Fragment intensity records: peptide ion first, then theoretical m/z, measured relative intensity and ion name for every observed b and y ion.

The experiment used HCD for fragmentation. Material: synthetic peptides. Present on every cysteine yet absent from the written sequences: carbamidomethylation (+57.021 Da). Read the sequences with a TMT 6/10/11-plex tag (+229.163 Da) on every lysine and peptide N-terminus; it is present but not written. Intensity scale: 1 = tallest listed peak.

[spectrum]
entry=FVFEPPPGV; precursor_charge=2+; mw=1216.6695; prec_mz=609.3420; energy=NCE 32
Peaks
849.471; 0.12 [b5]
752.418; 1.00 [b4]
623.375; 0.20 [b3]
476.307; 0.17 [b2]
466.266; 0.36 [y5]
377.239; 0.07 [b1]
369.213; 0.40 [y4]
272.160; 0.13 [y3]

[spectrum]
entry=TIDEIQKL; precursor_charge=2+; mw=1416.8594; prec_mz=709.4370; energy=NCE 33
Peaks
1087.656; 0.22 [y7]
974.572; 0.25 [y6]
929.514; 0.17 [b6]
859.545; 0.56 [y5]
801.456; 0.24 [b5]
730.502; 0.28 [y4]
688.371; 0.45 [b4]
643.890; 0.85 [b7++]
617.418; 0.37 [y3]
559.329; 1.00 [b3]
489.360; 0.28 [y2]
444.302; 0.31 [b2]
331.218; 0.48 [b1]

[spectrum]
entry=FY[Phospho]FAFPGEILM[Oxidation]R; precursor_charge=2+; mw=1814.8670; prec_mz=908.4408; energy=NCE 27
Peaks
1494.727; 0.13 [b10]
1439.643; 0.13 [y11]
1381.643; 0.12 [b9]
1268.559; 0.17 [b8]
1196.613; 0.11 [y10]
1049.545; 0.09 [y9]
985.442; 1.00 [b5]
978.508; 0.11 [y8]
838.374; 0.31 [b4]
831.439; 0.72 [y7]
620.268; 0.17 [b2]
548.323; 0.18 [y4]
435.238; 0.13 [y3]
377.239; 0.22 [b1]
322.154; 0.11 [y2]
175.119; 0.33 [y1]